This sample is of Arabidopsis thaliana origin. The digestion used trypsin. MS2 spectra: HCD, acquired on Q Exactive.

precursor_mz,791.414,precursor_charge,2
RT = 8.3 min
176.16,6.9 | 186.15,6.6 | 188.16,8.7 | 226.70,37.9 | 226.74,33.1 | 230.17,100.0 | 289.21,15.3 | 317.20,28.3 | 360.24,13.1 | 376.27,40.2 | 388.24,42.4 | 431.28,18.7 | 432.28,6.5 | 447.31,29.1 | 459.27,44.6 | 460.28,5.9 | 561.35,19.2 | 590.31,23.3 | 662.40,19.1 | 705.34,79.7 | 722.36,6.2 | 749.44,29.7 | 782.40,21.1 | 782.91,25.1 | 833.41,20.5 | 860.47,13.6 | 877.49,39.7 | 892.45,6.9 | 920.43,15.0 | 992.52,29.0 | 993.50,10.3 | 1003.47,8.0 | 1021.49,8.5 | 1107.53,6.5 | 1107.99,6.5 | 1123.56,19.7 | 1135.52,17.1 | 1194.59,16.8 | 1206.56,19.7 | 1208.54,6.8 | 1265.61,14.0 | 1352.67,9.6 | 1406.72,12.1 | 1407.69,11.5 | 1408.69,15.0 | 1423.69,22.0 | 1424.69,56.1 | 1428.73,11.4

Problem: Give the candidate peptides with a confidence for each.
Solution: (+229.16)-SAAMDQSTNAK(+229.16) - 0.99

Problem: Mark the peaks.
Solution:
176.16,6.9 [?] | 186.15,6.6 [?] | 188.16,8.7 [?] | 226.70,37.9 [?] | 226.74,33.1 [?] | 230.17,100.0 [whole tag] | 289.21,15.3 [a1] | 317.20,28.3 [b1] | 360.24,13.1 [a2] | 376.27,40.2 [y1] | 388.24,42.4 [b2] | 431.28,18.7 [a3] | 432.28,6.5 [a3 iso1] | 447.31,29.1 [y2] | 459.27,44.6 [b3] | 460.28,5.9 [b3 iso1] | 561.35,19.2 [y3] | 590.31,23.3 [b4] | 662.40,19.1 [y4] | 705.34,79.7 [b5] | 722.36,6.2 [?] | 749.44,29.7 [y5] | 782.40,21.1 [precursor-H2O^2+] | 782.91,25.1 [precursor-NH3^2+] | 833.41,20.5 [b6] | 860.47,13.6 [y6-NH3] | 877.49,39.7 [y6] | 892.45,6.9 [a7] | 920.43,15.0 [b7] | 992.52,29.0 [y7] | 993.50,10.3 [?] | 1003.47,8.0 [b8-H2O] | 1021.49,8.5 [b8] | 1107.53,6.5 [a9] | 1107.99,6.5 [?] | 1123.56,19.7 [y8] | 1135.52,17.1 [b9] | 1194.59,16.8 [y9] | 1206.56,19.7 [b10] | 1208.54,6.8 [?] | 1265.61,14.0 [y10] | 1352.67,9.6 [?] | 1406.72,12.1 [?] | 1407.69,11.5 [?] | 1408.69,15.0 [?] | 1423.69,22.0 [?] | 1424.69,56.1 [?] | 1428.73,11.4 [?]

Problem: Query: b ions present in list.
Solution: b1, b2, b3, b4, b5, b6, b7, b8, b9 and b10.

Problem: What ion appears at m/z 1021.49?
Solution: m/z 1021.49 corresponds to b8, i.e. the first 8 residues (SAAMDQST), charge 1+.

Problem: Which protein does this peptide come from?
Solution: Translocase of chloroplast 159, chloroplastic (TOC159, O81283), residues 915 to 925; the same sequence is also encoded elsewhere (other genes: 4).

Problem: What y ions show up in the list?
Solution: y1, y2, y3, y4, y5, y6, y7, y8, y9 and y10.